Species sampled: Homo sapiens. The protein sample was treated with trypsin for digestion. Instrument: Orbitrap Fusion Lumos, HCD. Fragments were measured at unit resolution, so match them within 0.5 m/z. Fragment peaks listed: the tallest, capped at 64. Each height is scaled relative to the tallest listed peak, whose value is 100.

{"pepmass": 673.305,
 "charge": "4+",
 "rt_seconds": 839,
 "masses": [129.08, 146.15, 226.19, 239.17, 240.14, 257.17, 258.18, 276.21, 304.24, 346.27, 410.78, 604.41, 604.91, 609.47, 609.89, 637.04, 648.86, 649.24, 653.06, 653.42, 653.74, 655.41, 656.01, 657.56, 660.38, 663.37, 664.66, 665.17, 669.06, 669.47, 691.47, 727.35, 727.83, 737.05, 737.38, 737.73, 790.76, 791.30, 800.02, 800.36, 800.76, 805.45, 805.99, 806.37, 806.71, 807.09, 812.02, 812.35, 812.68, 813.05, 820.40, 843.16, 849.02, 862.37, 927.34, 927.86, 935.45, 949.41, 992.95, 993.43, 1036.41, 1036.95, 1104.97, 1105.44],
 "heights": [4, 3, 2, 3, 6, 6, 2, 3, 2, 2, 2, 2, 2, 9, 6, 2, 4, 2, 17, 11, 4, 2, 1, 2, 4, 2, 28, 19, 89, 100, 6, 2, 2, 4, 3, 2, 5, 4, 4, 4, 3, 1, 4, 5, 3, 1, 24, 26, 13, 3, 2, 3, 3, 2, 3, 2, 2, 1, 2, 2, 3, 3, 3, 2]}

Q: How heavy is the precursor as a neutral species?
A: M = (m/z − 1.00728) × 4 = 2689.191 Da.

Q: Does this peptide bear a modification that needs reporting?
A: Reportable modification: yes; oxidation on M14.

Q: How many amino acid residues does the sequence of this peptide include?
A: Residue count: 24.

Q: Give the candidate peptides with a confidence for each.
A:
* QQPQHSSSSNGVKM[+15.9949]ENDESAKEEK, probability 0.99

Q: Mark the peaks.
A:
669.06,precursor-H2O++++
812.35,y22+++ or b15-H2O++
257.17,b2+
240.14,b2-NH3+
276.21,y2+
239.17,b2-H2O+
1036.41,y19++
1104.97,y20++
410.78,y7++
992.95,y18++
820.40,y7+

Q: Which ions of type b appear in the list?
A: b2.

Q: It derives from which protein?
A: Myelin expression factor 2 (MYEF2, Q9P2K5), residues 41 to 64.

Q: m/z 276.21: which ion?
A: You are looking at y2+ at m/z 276.21, which corresponds to the last 2 residues (EK), charge 1+.